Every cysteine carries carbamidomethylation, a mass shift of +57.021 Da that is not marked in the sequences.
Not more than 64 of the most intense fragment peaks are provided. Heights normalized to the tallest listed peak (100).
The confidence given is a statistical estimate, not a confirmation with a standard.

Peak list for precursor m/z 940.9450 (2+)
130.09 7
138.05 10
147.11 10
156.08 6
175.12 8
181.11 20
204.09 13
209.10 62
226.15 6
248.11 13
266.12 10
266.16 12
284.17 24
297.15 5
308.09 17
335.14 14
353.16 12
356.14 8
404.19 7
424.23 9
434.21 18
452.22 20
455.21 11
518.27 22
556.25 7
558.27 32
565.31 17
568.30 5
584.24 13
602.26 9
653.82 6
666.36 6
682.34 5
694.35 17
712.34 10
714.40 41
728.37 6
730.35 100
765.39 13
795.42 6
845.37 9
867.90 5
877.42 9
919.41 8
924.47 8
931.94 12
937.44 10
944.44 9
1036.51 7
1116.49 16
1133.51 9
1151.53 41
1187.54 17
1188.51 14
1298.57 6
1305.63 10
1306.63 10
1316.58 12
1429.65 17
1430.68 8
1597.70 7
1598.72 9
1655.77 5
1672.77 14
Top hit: HAGSVIEAGDVDPDSFHK
Confidence in the match: 0.99
Alternatives: none
Matched intensity: 71% | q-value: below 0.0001 | Protein's organism: Danio rerio | Order taken from the database: H1-A2, G9-D10, P13-D14, S15-F16
Explained peaks:
y(1): 147.11
y(2): 284.17
y(4): 518.27
y(6): 730.35
y(7): 845.37
y(8): 944.44
y(10): 1116.49
y(11): 1187.54
y(12): 1316.58
y(13): 1429.65
y(16): 1672.77
b(2): 209.10
b(3): 266.12
b(4): 353.16
b(5): 452.22
b(6): 565.31
b(7): 694.35
b(8): 765.39
b(10): 937.44
b(11): 1036.51
b(12): 1151.53
b(16): 1597.70
b(17)^2+: 867.90
y(1)-17: 130.09
y(2)-18: 266.16
y(6)-18: 712.34
y(12)-18: 1298.57
y(15)-17: 1598.72
y(16)-17: 1655.77
b(3)-18: 248.11
b(4)-18: 335.14
b(5)-18: 434.21
b(10)-18: 919.41
b(12)-18: 1133.51
a(2): 181.11
a(5): 424.23
a(7): 666.36
precursor-18^2+: 931.94
PDSFH internal: 584.24

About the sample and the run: The sample comes from Danio rerio. Proteomics of whole brain homogenates from zebrafish larvae carrying the gabra1 sa43718 nonsense allele compared with wildtype siblings. Pools of nine brains per genotype with two biological replicates were analysed to find proteins with abnormal expression after loss of gabra1 function. The proteins underwent trypsin digestion. Measured on Q Exactive.